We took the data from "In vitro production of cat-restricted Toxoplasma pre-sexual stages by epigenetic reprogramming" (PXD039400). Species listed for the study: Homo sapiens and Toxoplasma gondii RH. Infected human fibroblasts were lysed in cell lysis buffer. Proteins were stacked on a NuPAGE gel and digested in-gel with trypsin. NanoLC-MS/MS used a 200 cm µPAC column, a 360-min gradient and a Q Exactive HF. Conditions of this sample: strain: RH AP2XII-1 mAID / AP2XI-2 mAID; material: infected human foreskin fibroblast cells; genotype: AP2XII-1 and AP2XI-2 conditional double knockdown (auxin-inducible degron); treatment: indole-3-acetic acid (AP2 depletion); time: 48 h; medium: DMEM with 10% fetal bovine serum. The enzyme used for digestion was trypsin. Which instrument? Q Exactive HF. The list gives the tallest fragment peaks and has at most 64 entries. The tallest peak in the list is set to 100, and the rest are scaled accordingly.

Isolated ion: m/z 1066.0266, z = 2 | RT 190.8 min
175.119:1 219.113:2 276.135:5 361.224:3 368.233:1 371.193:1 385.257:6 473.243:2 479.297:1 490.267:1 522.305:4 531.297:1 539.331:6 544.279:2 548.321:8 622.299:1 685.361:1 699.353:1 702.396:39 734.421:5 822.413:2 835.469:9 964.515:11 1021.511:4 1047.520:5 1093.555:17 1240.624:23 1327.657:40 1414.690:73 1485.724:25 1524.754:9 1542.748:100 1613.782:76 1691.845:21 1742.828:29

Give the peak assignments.
y1 (175.119); y3 (385.257); y4 (548.321); y6 (734.421); y7 (835.469); y8 (964.515); y9 (1093.555); y10 (1240.624); y11 (1327.657); y12 (1414.690); y13 (1485.724); y14 (1542.748); y15 (1613.782); y16 (1742.828); b2 (219.113); b3 (276.135); y3-NH3 (368.233); y4-NH3 (531.297); b8-H2O (699.353); internal-AGLE (371.193)

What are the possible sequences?
FAGLEAGASSFEETSVYPLR
Assignment confidence: confident, 99%

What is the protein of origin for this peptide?
Brf1p family coiled coil protein (BN1205_023200, B9PGI8, Toxoplasma gondii), residues 168 to 187.

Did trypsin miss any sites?
It has none.

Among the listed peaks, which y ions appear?
y1, y3, y4, y6, y7, y8, y9, y10, y11, y12, y13, y14, y15 and y16.

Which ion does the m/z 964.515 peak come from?
The ion observed at m/z 964.515 is y8. It represents the last 8 residues (ETSVYPLR), charge 1+.